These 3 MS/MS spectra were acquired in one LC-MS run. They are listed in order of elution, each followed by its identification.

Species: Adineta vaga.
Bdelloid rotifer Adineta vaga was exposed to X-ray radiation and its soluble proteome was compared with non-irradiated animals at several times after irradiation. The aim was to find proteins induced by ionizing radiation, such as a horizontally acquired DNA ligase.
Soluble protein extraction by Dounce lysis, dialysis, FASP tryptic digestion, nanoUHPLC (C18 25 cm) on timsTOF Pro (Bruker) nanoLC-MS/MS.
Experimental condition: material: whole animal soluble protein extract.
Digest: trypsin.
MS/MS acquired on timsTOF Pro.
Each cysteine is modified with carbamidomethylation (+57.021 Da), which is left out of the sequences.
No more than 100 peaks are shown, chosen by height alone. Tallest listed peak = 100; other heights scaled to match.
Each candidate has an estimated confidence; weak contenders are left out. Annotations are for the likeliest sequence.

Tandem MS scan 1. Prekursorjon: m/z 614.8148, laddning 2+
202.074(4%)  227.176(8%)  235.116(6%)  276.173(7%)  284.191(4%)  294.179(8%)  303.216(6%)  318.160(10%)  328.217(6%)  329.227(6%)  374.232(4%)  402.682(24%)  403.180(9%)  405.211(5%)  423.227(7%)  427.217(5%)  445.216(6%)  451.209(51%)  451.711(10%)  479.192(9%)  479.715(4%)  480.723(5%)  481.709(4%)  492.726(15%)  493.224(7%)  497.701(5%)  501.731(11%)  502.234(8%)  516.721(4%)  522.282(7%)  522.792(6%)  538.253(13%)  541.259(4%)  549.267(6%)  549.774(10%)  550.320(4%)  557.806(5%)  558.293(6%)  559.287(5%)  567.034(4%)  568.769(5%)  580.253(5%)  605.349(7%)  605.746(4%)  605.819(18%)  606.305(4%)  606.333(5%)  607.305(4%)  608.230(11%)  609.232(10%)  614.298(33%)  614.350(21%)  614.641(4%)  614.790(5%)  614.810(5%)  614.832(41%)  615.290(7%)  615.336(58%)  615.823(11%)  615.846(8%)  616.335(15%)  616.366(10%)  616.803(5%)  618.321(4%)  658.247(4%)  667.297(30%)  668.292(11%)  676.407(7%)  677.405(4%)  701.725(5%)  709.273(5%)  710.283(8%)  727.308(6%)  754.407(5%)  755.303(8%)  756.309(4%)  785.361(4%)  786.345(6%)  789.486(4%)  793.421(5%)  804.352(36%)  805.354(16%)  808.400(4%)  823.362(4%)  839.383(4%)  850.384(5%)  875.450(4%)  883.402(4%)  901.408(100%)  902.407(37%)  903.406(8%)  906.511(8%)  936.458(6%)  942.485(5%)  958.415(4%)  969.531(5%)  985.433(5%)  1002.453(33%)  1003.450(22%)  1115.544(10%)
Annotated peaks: 294.179 y2, 423.227 y3, 538.253 y4, 667.297 y5, 804.352 y6, 402.682 y6^2+, 901.408 y7, 451.209 y7^2+, 1002.453 y8, 501.731 y8^2+, 1115.544 y9, 227.176 b2, 276.173 y2-18, 405.211 y3-18, 786.345 y6-18, 883.402 y7-18, 985.433 y8-17, 492.726 y8-18^2+, 549.267 y9-18^2+, 605.819 precursor-18^2+, 606.305 precursor-17^2+, 479.192 int PHED, 608.230 int PHEDE, 755.303 int PHEDEF, 403.180 y6^2+ M+1, 451.711 y7^2+ M+1, 493.224 y8-18^2+ M+1, 502.234 y8^2+ M+1, 756.309 int PHEDEF M+1, 805.354 y6 M+1, 902.407 y7 M+1, 903.406 y7 M+2, 1003.450 y8 M+1
Proposed sequence: ILTPHEDEFK (99%)
Modified residues: none
Formula: C56H85N13O18
Error: +1.2 ppm
Residues the ladder does not order: F9-K10

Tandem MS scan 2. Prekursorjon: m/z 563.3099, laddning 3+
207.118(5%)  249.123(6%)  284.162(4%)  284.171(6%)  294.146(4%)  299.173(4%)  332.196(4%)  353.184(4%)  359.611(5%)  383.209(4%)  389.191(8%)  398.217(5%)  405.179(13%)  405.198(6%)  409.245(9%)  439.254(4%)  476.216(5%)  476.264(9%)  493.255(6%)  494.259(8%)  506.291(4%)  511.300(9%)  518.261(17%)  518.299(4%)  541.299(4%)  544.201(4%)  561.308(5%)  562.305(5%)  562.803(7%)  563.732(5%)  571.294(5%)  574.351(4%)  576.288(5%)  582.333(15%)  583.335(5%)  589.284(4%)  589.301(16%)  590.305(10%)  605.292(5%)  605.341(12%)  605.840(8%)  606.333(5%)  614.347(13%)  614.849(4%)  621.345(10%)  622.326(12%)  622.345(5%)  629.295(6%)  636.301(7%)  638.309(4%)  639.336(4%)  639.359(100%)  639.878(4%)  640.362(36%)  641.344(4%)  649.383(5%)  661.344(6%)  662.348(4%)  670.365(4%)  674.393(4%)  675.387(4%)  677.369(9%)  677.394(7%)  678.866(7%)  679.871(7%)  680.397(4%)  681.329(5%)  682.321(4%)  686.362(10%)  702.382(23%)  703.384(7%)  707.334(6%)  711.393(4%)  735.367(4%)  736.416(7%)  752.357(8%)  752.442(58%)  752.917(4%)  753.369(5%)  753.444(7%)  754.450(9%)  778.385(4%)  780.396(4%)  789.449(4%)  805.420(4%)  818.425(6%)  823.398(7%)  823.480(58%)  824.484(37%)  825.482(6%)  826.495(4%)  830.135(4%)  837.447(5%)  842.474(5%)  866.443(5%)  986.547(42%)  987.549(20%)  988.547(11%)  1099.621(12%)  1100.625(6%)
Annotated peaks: 284.171 y2, 398.217 y3, 511.300 y4, 582.333 y5, 639.359 y6, 752.442 y7, 823.480 y8, 986.547 y9, 1099.621 y10, 614.347 y11^2+, 678.866 y12^2+, 332.196 b3, 589.301 b5, 702.382 b6, 622.326 y6-17, 670.365 y12-17^2+, 571.294 b5-18, 561.308 a5, 299.173 int ALN, 405.179 int FEQ, 476.216 int AFEQ, 518.261 int FEQL, 583.335 y5 M+1, 590.305 b5 M+1, 614.849 y11^2+ M+1, 640.362 y6 M+1, 703.384 b6 M+1, 753.444 y7 M+1, 824.484 y8 M+1, 825.482 y8 M+2, 987.549 y9 M+1, 988.547 y9 M+2, 1100.625 y10 M+1
Proposed sequence: LAFEQLYALGALNHK (99%)
Modified residues: none
Formula: C79H122N20O21
Error: -0.9 ppm
Residues the ladder does not order: L1-F3, H14-K15

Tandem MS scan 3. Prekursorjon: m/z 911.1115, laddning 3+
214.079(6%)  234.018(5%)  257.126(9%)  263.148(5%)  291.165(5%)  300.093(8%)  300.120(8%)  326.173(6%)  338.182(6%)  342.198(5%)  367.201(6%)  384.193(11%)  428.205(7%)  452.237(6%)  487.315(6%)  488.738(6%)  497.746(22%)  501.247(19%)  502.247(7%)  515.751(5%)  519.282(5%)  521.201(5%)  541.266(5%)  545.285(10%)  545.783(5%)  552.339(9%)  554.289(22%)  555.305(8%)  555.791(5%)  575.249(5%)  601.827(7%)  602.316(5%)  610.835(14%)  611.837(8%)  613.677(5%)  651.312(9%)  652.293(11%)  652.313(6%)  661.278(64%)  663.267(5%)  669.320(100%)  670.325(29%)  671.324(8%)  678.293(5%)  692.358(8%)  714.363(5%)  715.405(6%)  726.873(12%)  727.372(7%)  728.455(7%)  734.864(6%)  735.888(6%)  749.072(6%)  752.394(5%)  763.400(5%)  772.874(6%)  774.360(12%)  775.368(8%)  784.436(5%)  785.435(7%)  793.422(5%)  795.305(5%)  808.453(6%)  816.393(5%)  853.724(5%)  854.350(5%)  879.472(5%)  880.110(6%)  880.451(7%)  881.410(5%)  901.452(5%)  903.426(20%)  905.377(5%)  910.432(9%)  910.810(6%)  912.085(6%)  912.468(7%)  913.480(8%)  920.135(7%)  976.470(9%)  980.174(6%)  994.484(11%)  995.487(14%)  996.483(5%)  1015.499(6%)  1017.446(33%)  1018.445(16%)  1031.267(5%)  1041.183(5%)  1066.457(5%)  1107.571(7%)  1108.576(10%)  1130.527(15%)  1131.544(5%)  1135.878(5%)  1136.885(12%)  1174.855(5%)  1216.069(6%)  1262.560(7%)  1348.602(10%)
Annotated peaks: 338.182 y2, 501.247 y3, 661.278 y4, 774.360 y5, 1017.446 y7, 1130.527 y8, 1348.602 y10, 257.126 b2, 669.320 b6, 994.484 b9, 1107.571 b10, 651.312 b6-18, 652.293 b6-17, 976.470 b9-18, 300.120 int PSD, 326.173 int DIP, 552.339 int PIDII, 715.405 int PIDIIY, 502.247 y3 M+1, 652.313 b6-18 M+1, 670.325 b6 M+1, 671.324 b6 M+2, 775.368 y5 M+1, 1018.445 y7 M+1
Proposed sequence: QQPSDIPIDIIYSMIDQICYYR (99%)
Modified residues: only the fixed ones
Formula: C122H187N29O38S2
Error: +3.4 ppm
Residues the ladder does not order: P3-I6, P7-D9, I11-Y12, S13-M14, D16-Q17, Y21-R22